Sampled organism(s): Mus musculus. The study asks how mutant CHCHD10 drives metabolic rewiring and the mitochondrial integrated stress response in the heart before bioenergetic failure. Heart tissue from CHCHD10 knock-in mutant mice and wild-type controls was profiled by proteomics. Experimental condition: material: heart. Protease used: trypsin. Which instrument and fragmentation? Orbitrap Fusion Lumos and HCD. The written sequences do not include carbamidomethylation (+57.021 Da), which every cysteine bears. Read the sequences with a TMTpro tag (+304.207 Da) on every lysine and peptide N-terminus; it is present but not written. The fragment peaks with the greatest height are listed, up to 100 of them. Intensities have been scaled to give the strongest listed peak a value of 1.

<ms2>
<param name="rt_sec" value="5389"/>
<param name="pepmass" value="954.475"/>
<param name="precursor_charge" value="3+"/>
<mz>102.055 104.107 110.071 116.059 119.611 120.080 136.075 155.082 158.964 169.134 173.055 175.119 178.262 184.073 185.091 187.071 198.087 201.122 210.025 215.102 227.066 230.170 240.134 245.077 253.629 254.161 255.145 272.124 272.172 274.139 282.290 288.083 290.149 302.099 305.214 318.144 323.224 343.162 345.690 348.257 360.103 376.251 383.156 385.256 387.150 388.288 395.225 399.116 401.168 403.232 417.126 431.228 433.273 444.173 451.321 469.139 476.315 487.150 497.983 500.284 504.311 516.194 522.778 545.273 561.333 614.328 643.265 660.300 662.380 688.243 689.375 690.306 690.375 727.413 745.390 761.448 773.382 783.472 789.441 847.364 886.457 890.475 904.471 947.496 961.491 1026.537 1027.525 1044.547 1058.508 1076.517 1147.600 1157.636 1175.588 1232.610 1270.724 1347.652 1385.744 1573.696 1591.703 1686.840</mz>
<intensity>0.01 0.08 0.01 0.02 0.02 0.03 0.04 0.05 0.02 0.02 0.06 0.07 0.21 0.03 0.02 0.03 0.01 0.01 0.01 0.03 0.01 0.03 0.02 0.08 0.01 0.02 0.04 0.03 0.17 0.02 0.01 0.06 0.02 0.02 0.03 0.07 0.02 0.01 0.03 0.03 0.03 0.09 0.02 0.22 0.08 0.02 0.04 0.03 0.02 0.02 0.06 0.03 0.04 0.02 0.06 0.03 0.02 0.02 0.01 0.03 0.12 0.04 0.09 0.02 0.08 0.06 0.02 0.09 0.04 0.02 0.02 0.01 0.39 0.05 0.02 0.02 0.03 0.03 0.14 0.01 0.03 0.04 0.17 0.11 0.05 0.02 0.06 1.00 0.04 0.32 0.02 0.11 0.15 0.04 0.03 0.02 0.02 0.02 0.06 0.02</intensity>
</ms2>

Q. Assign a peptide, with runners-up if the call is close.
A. AGAGEVN[+0.9840]GDVGDEDLLPGYLNDIPR
How sure: 99%

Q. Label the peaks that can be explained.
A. 1044.547 y9 | 690.375 b5 | 1076.517 b9 | 385.256 y3 | 904.471 b7 | 272.172 y2 | 1175.588 b10 | 789.441 b6 | 504.311 b3 | 947.496 y8 | 1157.636 y10 | 660.300 internal PGYLND | 376.251 b1 | 522.778 y9(2+) | 387.150 internal VN[+0.9840]GD | 245.077 internal DE | 561.333 b4 | 318.144 internal PGY | 175.119 y1 | 288.083 internal N[+0.9840]GD | 417.126 internal GDED | 614.328 y5 | 173.055 internal N[+0.9840]G | 1591.703 b14 | 1027.525 y9-NH3 | 727.413 y6 | 961.491 b8 | 155.082 internal PG | 890.475 y7 | 662.380 a5 | 433.273 b2 | 255.145 y2-NH3 | 1058.508 b9-H2O | 1232.610 b11 | 136.075 Y immonium | 1270.724 y11 | 272.124 internal VN[+0.9840]G | 215.102 internal VN[+0.9840] | 500.284 y4 | 360.103 internal DED | 886.457 b7-H2O | 187.071 internal GE | 305.214 intact tag | 348.257 a1 | 431.228 internal LPGY | 545.273 internal PGYLN | 761.448 a6 | 302.099 internal GDE | 1686.840 y15 | 401.168 internal GEVN[+0.9840] | 1147.600 a10 | 1026.537 y9-H2O | 254.161 y2-H2O | 1573.696 b14-H2O | 1385.744 y12 | 476.315 a3 | 227.066 internal DE-H2O | 343.162 internal LND | 102.055 E immonium

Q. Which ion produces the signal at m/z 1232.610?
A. At m/z 1232.610: b11, corresponding to the first 11 residues (AGAGEVNGDVG), charge 1+.

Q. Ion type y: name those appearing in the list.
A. y1, y2, y3, y4, y5, y6, y7, y8, y9, y10, y11, y12 and y15.

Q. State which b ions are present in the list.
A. b1, b2, b3, b4, b5, b6, b7, b8, b9, b10, b11 and b14.

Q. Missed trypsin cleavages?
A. No missed sites.